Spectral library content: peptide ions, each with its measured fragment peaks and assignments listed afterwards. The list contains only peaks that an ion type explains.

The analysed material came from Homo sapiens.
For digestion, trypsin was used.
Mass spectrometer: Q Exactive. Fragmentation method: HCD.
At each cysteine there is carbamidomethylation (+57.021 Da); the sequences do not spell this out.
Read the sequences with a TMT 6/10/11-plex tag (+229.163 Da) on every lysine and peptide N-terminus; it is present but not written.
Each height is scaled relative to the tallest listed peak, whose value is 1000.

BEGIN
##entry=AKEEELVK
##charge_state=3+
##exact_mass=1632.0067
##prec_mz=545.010
m/z=230.170, RelativeIntensity=1000, id=intact tag
m/z=273.212, RelativeIntensity=42, id=a1
m/z=301.207, RelativeIntensity=90, id=b1
m/z=376.276, RelativeIntensity=750, id=y1
m/z=394.258, RelativeIntensity=126, id=b3 2+
m/z=458.779, RelativeIntensity=159, id=b4 2+
m/z=475.345, RelativeIntensity=248, id=y2
m/z=523.299, RelativeIntensity=337, id=b5 2+
m/z=579.842, RelativeIntensity=301, id=b6 2+
m/z=588.429, RelativeIntensity=143, id=y3
m/z=629.377, RelativeIntensity=157, id=b7 2+
m/z=666.912, RelativeIntensity=109, id=y7 2+
m/z=717.473, RelativeIntensity=103, id=y4
m/z=846.514, RelativeIntensity=52, id=y5
m/z=975.558, RelativeIntensity=32, id=y6
m/z=1045.599, RelativeIntensity=53, id=b5
m/z=1158.678, RelativeIntensity=36, id=b6
END
ID confidence: 99%

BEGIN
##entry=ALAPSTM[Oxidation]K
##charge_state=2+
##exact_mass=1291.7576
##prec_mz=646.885
m/z=230.170, RelativeIntensity=706, id=intact tag
m/z=273.212, RelativeIntensity=183, id=a1
m/z=301.207, RelativeIntensity=318, id=b1
m/z=376.275, RelativeIntensity=352, id=y1
m/z=386.297, RelativeIntensity=110, id=a2
m/z=414.291, RelativeIntensity=525, id=b2
m/z=457.332, RelativeIntensity=100, id=a3
m/z=459.313, RelativeIntensity=72, id=y2-CH4SO
m/z=485.328, RelativeIntensity=466, id=b3
m/z=560.358, RelativeIntensity=79, id=y3-CH4SO
m/z=614.886, RelativeIntensity=1000, id=parent-CH4SO 2+
m/z=624.358, RelativeIntensity=19, id=y3
m/z=669.412, RelativeIntensity=26, id=b5
m/z=744.444, RelativeIntensity=550, id=y5-CH4SO
m/z=770.456, RelativeIntensity=18, id=b6
m/z=808.440, RelativeIntensity=99, id=y5
m/z=815.482, RelativeIntensity=145, id=y6-CH4SO
m/z=879.474, RelativeIntensity=18, id=y6
m/z=928.565, RelativeIntensity=81, id=y7-CH4SO
END
ID confidence: 99%

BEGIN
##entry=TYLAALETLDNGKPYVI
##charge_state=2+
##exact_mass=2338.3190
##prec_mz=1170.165
m/z=230.170, RelativeIntensity=1000, id=intact tag
m/z=233.128, RelativeIntensity=117, id=int(PY-CO)
m/z=261.124, RelativeIntensity=164, id=int(PY)
m/z=303.223, RelativeIntensity=133, id=a1
m/z=331.218, RelativeIntensity=363, id=b1
m/z=360.192, RelativeIntensity=78, id=int(PYV)
m/z=415.288, RelativeIntensity=84, id=int(GK)
m/z=466.287, RelativeIntensity=138, id=a2
m/z=476.271, RelativeIntensity=80, id=b2-H2O
m/z=494.282, RelativeIntensity=565, id=b2
m/z=529.331, RelativeIntensity=188, id=int(NGK)
m/z=579.371, RelativeIntensity=153, id=a3
m/z=607.366, RelativeIntensity=521, id=b3
m/z=644.357, RelativeIntensity=38, id=int(DNGK)
m/z=650.407, RelativeIntensity=33, id=a4
m/z=678.403, RelativeIntensity=578, id=b4
m/z=721.444, RelativeIntensity=44, id=a5
m/z=749.440, RelativeIntensity=548, id=b5
m/z=848.544, RelativeIntensity=89, id=y5
m/z=862.527, RelativeIntensity=244, id=b6
m/z=916.019, RelativeIntensity=27, id=b13-H2O 2+
m/z=925.031, RelativeIntensity=174, id=b13 2+
m/z=991.568, RelativeIntensity=207, id=b7
m/z=1019.605, RelativeIntensity=99, id=y7
m/z=1055.086, RelativeIntensity=76, id=b15 2+
m/z=1092.614, RelativeIntensity=119, id=b8
m/z=1134.633, RelativeIntensity=78, id=y8
m/z=1187.693, RelativeIntensity=28, id=b9-H2O
m/z=1320.729, RelativeIntensity=119, id=b10
m/z=1348.770, RelativeIntensity=79, id=y10
m/z=1434.771, RelativeIntensity=35, id=b11
END
ID confidence: 99%

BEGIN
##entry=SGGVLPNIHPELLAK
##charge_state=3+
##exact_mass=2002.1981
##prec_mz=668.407
m/z=184.108, RelativeIntensity=32, id=int(PN-CO)
m/z=199.108, RelativeIntensity=79, id=int(PE-CO)
m/z=212.103, RelativeIntensity=268, id=int(PN)
m/z=227.103, RelativeIntensity=207, id=int(PE)
m/z=230.170, RelativeIntensity=363, id=intact tag
m/z=235.119, RelativeIntensity=48, id=int(HP)
m/z=317.202, RelativeIntensity=24, id=b1
m/z=325.187, RelativeIntensity=69, id=int(LPN)
m/z=340.187, RelativeIntensity=167, id=int(PEL)
m/z=374.224, RelativeIntensity=27, id=b2
m/z=376.276, RelativeIntensity=357, id=y1
m/z=431.245, RelativeIntensity=103, id=b3
m/z=447.313, RelativeIntensity=375, id=y2
m/z=450.291, RelativeIntensity=28, id=y6 2+
m/z=453.271, RelativeIntensity=25, id=int(PELL)
m/z=502.318, RelativeIntensity=140, id=a4
m/z=509.816, RelativeIntensity=88, id=y7-H2O 2+
m/z=530.314, RelativeIntensity=508, id=b4
m/z=552.821, RelativeIntensity=44, id=b9 2+
m/z=560.397, RelativeIntensity=246, id=y3
m/z=615.404, RelativeIntensity=84, id=a5
m/z=643.398, RelativeIntensity=1000, id=b5
m/z=665.871, RelativeIntensity=23, id=b11 2+
m/z=673.481, RelativeIntensity=230, id=y4
m/z=740.453, RelativeIntensity=28, id=b6
m/z=784.513, RelativeIntensity=29, id=y5-H2O
m/z=802.524, RelativeIntensity=127, id=y5
m/z=826.501, RelativeIntensity=69, id=a7
m/z=854.494, RelativeIntensity=676, id=b7
m/z=881.565, RelativeIntensity=26, id=y6-H2O
m/z=899.577, RelativeIntensity=757, id=y6
m/z=939.585, RelativeIntensity=145, id=a8
m/z=967.578, RelativeIntensity=305, id=b8
m/z=1036.635, RelativeIntensity=28, id=y7
m/z=1076.644, RelativeIntensity=24, id=a9
m/z=1104.638, RelativeIntensity=25, id=b9
END
ID confidence: 99%

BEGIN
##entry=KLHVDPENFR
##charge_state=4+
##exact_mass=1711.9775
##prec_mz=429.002
m/z=120.081, RelativeIntensity=71, id=imm(F)
m/z=158.092, RelativeIntensity=59, id=y1-NH3
m/z=175.119, RelativeIntensity=169, id=y1
m/z=199.108, RelativeIntensity=76, id=int(PE-CO)
m/z=227.102, RelativeIntensity=99, id=int(PE)
m/z=230.170, RelativeIntensity=152, id=intact tag
m/z=234.123, RelativeIntensity=73, id=int(NF-CO)
m/z=262.118, RelativeIntensity=21, id=int(NF)
m/z=279.861, RelativeIntensity=72, id=b3 3+
m/z=294.217, RelativeIntensity=373, id=b1 2+
m/z=305.161, RelativeIntensity=65, id=y2-NH3
m/z=322.187, RelativeIntensity=105, id=y2
m/z=331.666, RelativeIntensity=110, id=y5 2+
m/z=341.145, RelativeIntensity=83, id=int(PEN)
m/z=350.759, RelativeIntensity=877, id=b2 2+
m/z=351.227, RelativeIntensity=202, id=b5 3+
m/z=419.203, RelativeIntensity=89, id=y3-NH3
m/z=419.289, RelativeIntensity=1000, id=b3 2+
m/z=436.230, RelativeIntensity=281, id=y3
m/z=468.824, RelativeIntensity=41, id=b4 2+
m/z=488.214, RelativeIntensity=16, id=int(PENF)
m/z=526.336, RelativeIntensity=281, id=b5 2+
m/z=547.262, RelativeIntensity=105, id=y4-H2O
m/z=565.272, RelativeIntensity=284, id=y4
m/z=587.428, RelativeIntensity=87, id=b1
m/z=645.297, RelativeIntensity=78, id=y5-NH3
m/z=662.325, RelativeIntensity=743, id=y5
m/z=672.515, RelativeIntensity=18, id=a2
m/z=700.512, RelativeIntensity=48, id=b2
m/z=777.353, RelativeIntensity=15, id=y6
END
ID confidence: 99%

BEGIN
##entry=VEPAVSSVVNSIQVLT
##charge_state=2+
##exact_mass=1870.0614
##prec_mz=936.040
m/z=173.129, RelativeIntensity=165, id=int(SI-CO)
m/z=183.113, RelativeIntensity=187, id=int(SI-H2O)
m/z=184.072, RelativeIntensity=122, id=int(NS-H2O)
m/z=187.108, RelativeIntensity=59, id=int(VS)
m/z=200.140, RelativeIntensity=216, id=int(QV-CO)
m/z=201.124, RelativeIntensity=130, id=int(SI)
m/z=202.083, RelativeIntensity=287, id=int(NS)
m/z=214.119, RelativeIntensity=121, id=int(VN)
m/z=215.139, RelativeIntensity=136, id=y2-H2O
m/z=228.135, RelativeIntensity=239, id=int(QV)
m/z=230.171, RelativeIntensity=385, id=intact tag
m/z=242.150, RelativeIntensity=180, id=int(IQ)
m/z=283.141, RelativeIntensity=286, id=int(VNS-H2O)
m/z=297.157, RelativeIntensity=142, id=int(NSI-H2O)
m/z=301.151, RelativeIntensity=171, id=int(VNS)
m/z=301.245, RelativeIntensity=133, id=a1
m/z=314.208, RelativeIntensity=54, id=y3-H2O
m/z=315.167, RelativeIntensity=110, id=int(NSI)
m/z=329.182, RelativeIntensity=49, id=int(SIQ)
m/z=329.240, RelativeIntensity=225, id=b1
m/z=341.220, RelativeIntensity=49, id=int(IQV)
m/z=355.198, RelativeIntensity=52, id=int(PAVS)
m/z=430.288, RelativeIntensity=63, id=a2
m/z=458.282, RelativeIntensity=846, id=b2
m/z=598.377, RelativeIntensity=139, id=a4
m/z=626.372, RelativeIntensity=950, id=b4
m/z=697.447, RelativeIntensity=140, id=a5
m/z=725.441, RelativeIntensity=773, id=b5
m/z=794.463, RelativeIntensity=225, id=b6-H2O
m/z=812.475, RelativeIntensity=328, id=b6
m/z=881.495, RelativeIntensity=933, id=b7-H2O
m/z=899.505, RelativeIntensity=700, id=b7
m/z=970.576, RelativeIntensity=236, id=a8
m/z=980.563, RelativeIntensity=424, id=b8-H2O
m/z=998.574, RelativeIntensity=1000, id=b8
m/z=1097.645, RelativeIntensity=687, id=b9
m/z=1211.682, RelativeIntensity=187, id=b10
m/z=1280.710, RelativeIntensity=396, id=b11-H2O
m/z=1298.718, RelativeIntensity=162, id=b11
m/z=1411.802, RelativeIntensity=64, id=b12
END
ID confidence: 99%